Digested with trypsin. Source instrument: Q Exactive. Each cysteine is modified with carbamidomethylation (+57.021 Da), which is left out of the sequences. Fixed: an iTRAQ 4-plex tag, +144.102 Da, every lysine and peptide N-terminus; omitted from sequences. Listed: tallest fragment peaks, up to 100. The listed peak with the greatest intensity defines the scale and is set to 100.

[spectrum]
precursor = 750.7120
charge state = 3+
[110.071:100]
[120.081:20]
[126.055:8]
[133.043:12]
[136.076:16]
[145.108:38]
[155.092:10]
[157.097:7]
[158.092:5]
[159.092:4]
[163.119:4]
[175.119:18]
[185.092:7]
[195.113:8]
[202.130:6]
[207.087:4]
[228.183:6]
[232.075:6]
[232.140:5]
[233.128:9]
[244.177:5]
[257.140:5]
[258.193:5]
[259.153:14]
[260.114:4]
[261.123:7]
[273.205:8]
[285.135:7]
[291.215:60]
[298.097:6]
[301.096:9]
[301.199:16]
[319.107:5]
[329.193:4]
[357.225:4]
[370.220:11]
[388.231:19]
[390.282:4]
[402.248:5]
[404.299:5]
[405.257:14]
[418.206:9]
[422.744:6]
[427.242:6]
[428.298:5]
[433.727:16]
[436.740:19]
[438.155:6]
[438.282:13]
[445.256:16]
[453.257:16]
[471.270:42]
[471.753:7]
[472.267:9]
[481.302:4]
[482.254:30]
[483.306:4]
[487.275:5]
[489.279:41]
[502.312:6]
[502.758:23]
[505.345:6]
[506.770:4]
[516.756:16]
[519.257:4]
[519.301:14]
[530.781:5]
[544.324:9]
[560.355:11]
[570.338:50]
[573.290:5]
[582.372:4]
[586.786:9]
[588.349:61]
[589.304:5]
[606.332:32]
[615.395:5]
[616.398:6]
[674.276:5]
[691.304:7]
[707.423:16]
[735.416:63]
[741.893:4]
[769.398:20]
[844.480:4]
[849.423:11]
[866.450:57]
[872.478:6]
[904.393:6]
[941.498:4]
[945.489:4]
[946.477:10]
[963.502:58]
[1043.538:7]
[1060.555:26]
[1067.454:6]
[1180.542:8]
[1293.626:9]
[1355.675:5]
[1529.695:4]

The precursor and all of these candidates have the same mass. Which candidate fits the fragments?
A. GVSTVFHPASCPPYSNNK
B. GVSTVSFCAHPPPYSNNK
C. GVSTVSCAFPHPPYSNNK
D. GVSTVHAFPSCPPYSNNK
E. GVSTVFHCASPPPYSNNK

E

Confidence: 99%
Assignments: immonium H at 110.071 | immonium F at 120.081 | immonium C(cam) at 133.043 | immonium Y at 136.076 | whole tag at 145.108 | internal SP-CO at 157.097 | internal SP at 185.092 | internal PP at 195.113 | b1 at 202.130 | internal CA at 232.075 | internal PY-CO at 233.128 | internal FH-CO at 257.140 | internal PY at 261.123 | a2 at 273.205 | internal FH at 285.135 | y1 at 291.215 | internal HC at 298.097 | internal CAS-H2O at 301.096 | b2 at 301.199 | internal CAS at 319.107 | b3-H2O at 370.220 | b3 at 388.231 | y2 at 405.257 | y6++ at 433.727 | b7++ at 436.740 | b4-H2O at 471.270 | y7++ at 482.254 | b4 at 489.279 | b8++ at 516.756 | y3 at 519.301 | y8++ at 530.781 | a5 at 560.355 | b5-H2O at 570.338 | b10-H2O++ at 586.786 | b5 at 588.349 | y4-NH3 at 589.304 | y4 at 606.332 | a6 at 707.423 | b6 at 735.416 | y5 at 769.398 | a7 at 844.480 | y6-NH3 at 849.423 | y6 at 866.450 | b7 at 872.478 | y7-H2O at 945.489 | y7-NH3 at 946.477 | y7 at 963.502 | y8 at 1060.555